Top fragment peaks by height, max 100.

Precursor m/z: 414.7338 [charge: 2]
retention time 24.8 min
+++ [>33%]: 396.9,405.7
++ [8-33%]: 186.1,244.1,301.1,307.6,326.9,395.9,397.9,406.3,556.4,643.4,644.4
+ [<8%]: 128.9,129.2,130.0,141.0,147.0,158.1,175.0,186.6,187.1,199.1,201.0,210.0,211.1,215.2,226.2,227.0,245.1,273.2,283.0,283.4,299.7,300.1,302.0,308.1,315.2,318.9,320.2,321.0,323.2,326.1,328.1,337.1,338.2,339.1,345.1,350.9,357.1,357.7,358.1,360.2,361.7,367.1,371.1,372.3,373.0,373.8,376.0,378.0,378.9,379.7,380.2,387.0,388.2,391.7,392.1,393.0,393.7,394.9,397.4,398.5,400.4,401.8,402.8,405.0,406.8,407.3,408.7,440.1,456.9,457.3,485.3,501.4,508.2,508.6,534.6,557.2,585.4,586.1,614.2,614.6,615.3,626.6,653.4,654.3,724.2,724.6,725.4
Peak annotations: 244.1 -> y2 | 372.3 -> y4 | 485.3 -> y5 | 556.4 -> y6 | 643.4 -> y7 | 357.7 -> y8^2 | 186.1 -> b2 | 457.3 -> b5 | 585.4 -> b7 | 226.2 -> y2-H2O | 326.1 -> b4-H2O | 158.1 -> a2 | 405.7 -> parent-H2O^2 | 557.2 -> y6 M+1 | 644.4 -> y7 M+1
What it could be: {"NASALGAPK": 0.99}
Chemical formula: C35H61N11O12
Theoretical neutral mass: 827.4501 Da
Precursor error: +3.5 ppm
Explained intensity: 29%
Bond coverage: 6 of 8
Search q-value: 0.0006
Residues the ladder does not order: G6-A7, P8-K9

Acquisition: Sample origin: Arabidopsis thaliana. Conditions of this sample: strain: Col-0; material: seedlings; time: 12 days growth; extract: Strep-Tactin affinity purification of TST-AGO1 complexes. The proteins underwent trypsin digestion. Instrument and fragmentation method: Orbitrap Fusion, CID. The fragment scans are low resolution (about ±0.5 m/z).